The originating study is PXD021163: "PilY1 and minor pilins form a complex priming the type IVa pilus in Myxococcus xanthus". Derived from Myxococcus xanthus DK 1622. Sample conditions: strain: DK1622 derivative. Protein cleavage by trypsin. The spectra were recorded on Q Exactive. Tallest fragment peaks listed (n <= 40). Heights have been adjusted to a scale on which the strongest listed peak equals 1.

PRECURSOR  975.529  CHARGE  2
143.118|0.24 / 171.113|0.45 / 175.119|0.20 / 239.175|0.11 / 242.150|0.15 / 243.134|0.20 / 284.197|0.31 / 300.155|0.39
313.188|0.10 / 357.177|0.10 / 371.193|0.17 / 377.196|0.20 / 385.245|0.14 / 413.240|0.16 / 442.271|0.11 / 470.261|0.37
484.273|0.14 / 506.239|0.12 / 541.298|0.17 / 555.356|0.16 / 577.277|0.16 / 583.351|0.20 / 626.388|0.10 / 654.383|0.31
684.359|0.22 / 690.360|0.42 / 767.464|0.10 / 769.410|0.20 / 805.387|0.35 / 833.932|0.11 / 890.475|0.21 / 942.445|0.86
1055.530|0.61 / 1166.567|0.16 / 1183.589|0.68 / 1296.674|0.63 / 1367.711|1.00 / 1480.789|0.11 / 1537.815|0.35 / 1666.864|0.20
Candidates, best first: {"AVLEGIALQIHDLAEAMR": "99%"}
PTMs: none
Elemental formula: C85H144N24O26S
Calculated monoisotopic mass: 1949.0404 Da
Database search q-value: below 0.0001
From protein: Glycerol kinase (glpK, Q1CXI5)
Observed mass: 1949.043 Da
Peak annotations:
143.118|0.24 [a2] / 171.113|0.45 [b2] / 175.119|0.20 [y1] / 239.175|0.11 [?] / 242.150|0.15 [internal LQ] / 243.134|0.20 [internal LE] / 284.197|0.31 [b3] / 300.155|0.39 [internal LEG]
313.188|0.10 [internal ALQ] / 357.177|0.10 [?] / 371.193|0.17 [internal EGIA] / 377.196|0.20 [y3] / 385.245|0.14 [a4] / 413.240|0.16 [b4] / 442.271|0.11 [?] / 470.261|0.37 [b5]
484.273|0.14 [?] / 506.239|0.12 [y4] / 541.298|0.17 [?] / 555.356|0.16 [?] / 577.277|0.16 [y5] / 583.351|0.20 [b6] / 626.388|0.10 [a7] / 654.383|0.31 [b7]
684.359|0.22 [y12²⁺] / 690.360|0.42 [y6] / 767.464|0.10 [b8] / 769.410|0.20 [y14²⁺] / 805.387|0.35 [y7] / 833.932|0.11 [y15²⁺] / 890.475|0.21 [y16²⁺] / 942.445|0.86 [y8]
1055.530|0.61 [y9] / 1166.567|0.16 [y10-NH3] / 1183.589|0.68 [y10] / 1296.674|0.63 [y11] / 1367.711|1.00 [y12] / 1480.789|0.11 [y13] / 1537.815|0.35 [y14] / 1666.864|0.20 [y15]